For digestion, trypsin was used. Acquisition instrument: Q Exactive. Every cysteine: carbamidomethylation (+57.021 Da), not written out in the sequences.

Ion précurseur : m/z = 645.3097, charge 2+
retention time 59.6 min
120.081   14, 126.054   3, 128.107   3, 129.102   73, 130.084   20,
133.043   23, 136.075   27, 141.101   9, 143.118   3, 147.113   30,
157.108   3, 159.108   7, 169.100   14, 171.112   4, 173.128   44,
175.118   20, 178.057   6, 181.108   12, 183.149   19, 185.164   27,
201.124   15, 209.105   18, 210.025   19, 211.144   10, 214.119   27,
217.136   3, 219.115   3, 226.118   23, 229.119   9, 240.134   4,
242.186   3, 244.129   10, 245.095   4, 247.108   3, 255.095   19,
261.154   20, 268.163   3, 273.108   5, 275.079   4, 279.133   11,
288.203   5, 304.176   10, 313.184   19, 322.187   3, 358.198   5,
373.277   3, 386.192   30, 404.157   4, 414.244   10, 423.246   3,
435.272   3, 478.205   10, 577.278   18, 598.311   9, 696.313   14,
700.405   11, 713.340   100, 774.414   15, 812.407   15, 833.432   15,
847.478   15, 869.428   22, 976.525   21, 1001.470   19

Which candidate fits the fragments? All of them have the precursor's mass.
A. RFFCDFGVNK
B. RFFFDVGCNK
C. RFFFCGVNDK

Option: B; peptide: RFFFDVGCNK.

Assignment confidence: high, 99%
What each peak is: [(147.11, "y1 +K"), (261.15, "y2 +N"), (478.21, "y4 +GC"), (577.28, "y5 +V"), (304.18, "b2 +RF"), (598.31, "b4 +FF"), (713.34, "b5 +D"), (812.41, "b6 +V"), (869.43, "b7 +G"), (129.10, "y1-H2O"), (130.08, "y1-NH3"), (244.13, "y2-NH3"), (404.16, "y3-NH3"), (696.31, "b5-NH3"), (423.25, "a3"), (120.08, "imm. F"), (133.04, "imm. C(cam)")]